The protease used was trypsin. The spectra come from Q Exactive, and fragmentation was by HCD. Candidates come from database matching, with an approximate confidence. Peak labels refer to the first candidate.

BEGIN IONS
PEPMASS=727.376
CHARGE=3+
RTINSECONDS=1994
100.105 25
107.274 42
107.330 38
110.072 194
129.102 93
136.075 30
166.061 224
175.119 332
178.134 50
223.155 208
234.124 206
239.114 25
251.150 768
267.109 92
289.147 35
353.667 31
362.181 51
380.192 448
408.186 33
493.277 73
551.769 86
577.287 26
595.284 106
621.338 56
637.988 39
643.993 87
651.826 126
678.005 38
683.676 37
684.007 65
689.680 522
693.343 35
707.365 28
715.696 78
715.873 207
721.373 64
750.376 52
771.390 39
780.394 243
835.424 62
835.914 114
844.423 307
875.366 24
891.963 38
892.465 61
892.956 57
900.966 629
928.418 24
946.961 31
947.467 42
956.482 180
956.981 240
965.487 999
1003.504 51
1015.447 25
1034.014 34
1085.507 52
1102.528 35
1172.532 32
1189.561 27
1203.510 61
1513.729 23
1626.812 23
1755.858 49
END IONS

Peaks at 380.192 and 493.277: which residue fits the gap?
The gap is 113.085, which matches leucine or isoleucine (L/I), residue mass 113.084.

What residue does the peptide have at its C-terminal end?
Arginine, written R.

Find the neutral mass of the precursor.
A neutral mass of 2179.106 Da follows from (m/z − 1.00728) × 3.

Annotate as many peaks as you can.
- y1 +R, 175.119
- y4 +MRD, 577.287
- y4 2+, 289.147
- y5 2+ +E, 353.667
- y9, 1102.528
- y9 2+, 551.769
- y10 +S, 1189.561
- y10 2+, 595.284
- y11 2+ +L, 651.826
- y12 2+ +K, 715.873
- y13 2+ +E, 780.394
- y14 2+ +Q, 844.423
- y15 2+ +L, 900.966
- y16 2+ +E, 965.487
- y16 3+, 643.993
- y17 2+ +H, 1034.014
- y17 3+, 689.680
- b2 +LH, 251.150
- b3 +E, 380.192
- b4 +L, 493.277
- b5 +Q, 621.338
- b6 +E, 750.376
- b17 2+, 1003.504
- y7-NH3, 875.366
- y9-NH3, 1085.507
- y10-NH3, 1172.532
- y12-NH3 2+, 707.365
- y13-H2O 2+, 771.390
- y14-H2O 2+, 835.424
- y14-NH3 2+, 835.914
- y15-H2O 2+, 891.963
- y16-H2O 2+, 956.482
- y16-NH3 2+, 956.981
- b3-H2O, 362.181
- a2, 223.155
- precursor-H2O 3+, 721.373
- internal HE-CO, 239.114
- internal HE, 267.109
- immonium H, 110.072
- y15-H2O 2+ isotope, 892.465

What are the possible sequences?
LHELQEKLSPLGEEMRDR [confident]